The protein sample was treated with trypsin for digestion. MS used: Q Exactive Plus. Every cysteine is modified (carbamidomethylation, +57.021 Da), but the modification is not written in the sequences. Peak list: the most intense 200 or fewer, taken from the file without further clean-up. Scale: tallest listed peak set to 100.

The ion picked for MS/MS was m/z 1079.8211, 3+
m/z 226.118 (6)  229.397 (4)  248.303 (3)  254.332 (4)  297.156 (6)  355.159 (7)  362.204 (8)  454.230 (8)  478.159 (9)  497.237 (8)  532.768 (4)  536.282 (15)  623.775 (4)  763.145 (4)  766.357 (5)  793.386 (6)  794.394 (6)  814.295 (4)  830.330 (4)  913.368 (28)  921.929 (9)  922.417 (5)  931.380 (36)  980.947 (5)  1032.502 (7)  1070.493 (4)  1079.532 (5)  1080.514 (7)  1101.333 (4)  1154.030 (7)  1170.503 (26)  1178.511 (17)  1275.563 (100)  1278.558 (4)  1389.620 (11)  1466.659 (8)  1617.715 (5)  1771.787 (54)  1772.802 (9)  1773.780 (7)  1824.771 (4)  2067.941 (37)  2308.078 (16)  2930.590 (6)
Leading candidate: CSETPEQVPAAPQAPGVENPPEADCMIGTGK (90%)
Modifications: only the fixed ones
Molecular formula: C134H213N37O50S3
Calculated monoisotopic mass: 3236.4424 Da
Precursor mass error: -0.3 ppm
Neutral mass: 3236.441 Da
Fragment matches:
y4+ 362.20
y7+ 766.36
y11+ 1178.51
y12+ 1275.56
y13+ 1389.62
y15+ 1617.72
y17+ 1771.79
y18++ 921.93
y20+ 2067.94
y23++ 1154.03
b4+ 478.16
b8+ 931.38
b11+ 1170.50
b14+ 1466.66
b7-H2O+ 814.30
b8-H2O+ 913.37
int. PQ 226.12
int. APQ 297.16
int. PEQ 355.16
int. PEQV 454.23
int. PGVEN 497.24
int. PAAPQA 536.28
y17+ iso1 1772.80